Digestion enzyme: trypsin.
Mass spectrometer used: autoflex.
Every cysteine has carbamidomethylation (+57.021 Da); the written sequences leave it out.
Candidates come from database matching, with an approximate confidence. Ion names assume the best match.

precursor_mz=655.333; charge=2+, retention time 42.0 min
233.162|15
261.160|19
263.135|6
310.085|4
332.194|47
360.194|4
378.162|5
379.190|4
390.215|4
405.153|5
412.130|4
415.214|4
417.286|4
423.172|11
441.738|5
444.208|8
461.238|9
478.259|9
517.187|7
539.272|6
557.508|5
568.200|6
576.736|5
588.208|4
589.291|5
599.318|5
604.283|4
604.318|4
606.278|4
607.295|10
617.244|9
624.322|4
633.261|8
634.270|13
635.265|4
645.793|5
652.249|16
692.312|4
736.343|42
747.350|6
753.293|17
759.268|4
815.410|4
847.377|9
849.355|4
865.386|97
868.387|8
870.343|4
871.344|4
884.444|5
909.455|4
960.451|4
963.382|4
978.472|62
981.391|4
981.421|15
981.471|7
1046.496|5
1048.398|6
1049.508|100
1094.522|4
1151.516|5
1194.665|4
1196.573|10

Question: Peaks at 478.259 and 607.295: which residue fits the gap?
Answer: With a residue mass of 129.043, glutamate (E) matches the gap of 129.036.

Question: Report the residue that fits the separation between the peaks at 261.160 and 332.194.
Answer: For a gap of 71.034, the match is alanine (A), with residue mass 71.037.

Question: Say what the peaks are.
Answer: y4 (478.259); y5 (607.295); y6 (736.343); y7 (865.386); y8 (978.472); y9 (1049.508); y10 (1196.573); b2 (261.160); b3 (332.194); y4-NH3 (461.238); y5-H2O (589.291); y7-H2O (847.377); y8-H2O (960.451); a2 (233.162)

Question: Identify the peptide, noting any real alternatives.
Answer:
1) LFAIEEETTTR [high]

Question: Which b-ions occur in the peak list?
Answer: b2 and b3.

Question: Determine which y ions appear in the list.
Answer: y4, y5, y6, y7, y8, y9 and y10.